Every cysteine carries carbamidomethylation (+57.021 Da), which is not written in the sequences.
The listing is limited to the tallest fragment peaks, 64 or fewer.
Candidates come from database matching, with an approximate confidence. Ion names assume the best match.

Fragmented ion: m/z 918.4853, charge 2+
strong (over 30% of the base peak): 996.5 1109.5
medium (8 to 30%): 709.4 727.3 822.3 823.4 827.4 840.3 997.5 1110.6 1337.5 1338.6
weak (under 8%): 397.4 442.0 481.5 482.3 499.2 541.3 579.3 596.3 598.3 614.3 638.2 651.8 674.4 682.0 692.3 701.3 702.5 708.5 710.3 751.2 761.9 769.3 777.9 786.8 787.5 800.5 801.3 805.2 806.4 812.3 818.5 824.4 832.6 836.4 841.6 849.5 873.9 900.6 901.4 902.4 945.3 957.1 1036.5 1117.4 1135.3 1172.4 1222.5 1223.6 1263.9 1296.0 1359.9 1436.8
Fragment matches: 499.2: b5 | 596.3: b6-H2O | 614.3: b6 | 701.3: y6 | 702.5: y6 13C | 709.4: b7-H2O | 727.3: b7 | 800.5: y7 | 801.3: y7 13C | 822.3: b8-H2O | 832.6: y15++ | 840.3: b8 | 996.5: y9 | 997.5: y9 13C | 1036.5: b10 | 1109.5: y10 | 1110.6: y10 13C | 1222.5: y11 | 1223.6: y11 13C | 1337.5: y12 | 1338.6: y12 13C | 1436.8: y13
Candidate: ATLNVDIIPVVCGSSYK
Conf.: 99%
Theoretical neutral mass: 1834.9499 Da; Bonds covered: 8 of 16; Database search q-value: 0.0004; Source protein: Elongation factor G (fusA_2, A0A1F2PEN7); Protein positions: 247-263; Species: Acetobacterium wieringae; Observed mass: 1834.956 Da; Order not shown by the fragments: A1-T2, L3-N4, P9-V10, C12-K17

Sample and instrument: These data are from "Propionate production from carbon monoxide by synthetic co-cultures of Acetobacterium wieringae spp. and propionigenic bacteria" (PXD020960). Species listed for the study: Acetobacterium wieringae and Anaerotignum neopropionicum DSM 3847. Recorded for this sample: strain: Acetobacterium wieringae strain JM + Anaerotignum neopropionicum DSM 3847; material: cell pellet; treatment: carbon monoxide with 20 mM acetate; medium: basal medium with 1 mM formate, 0.1 g/L yeast extract, 20 mM acetate, CO/N2/CO2 (50:30:20) headspace; time: day 15; extract: SDS lysate, in-gel trypsin digest; fraction: gel slice 1. The proteins underwent trypsin digestion. Fragmentation was carried out by CID, with LTQ Orbitrap as the instrument. Fragment tolerance: 0.5 m/z.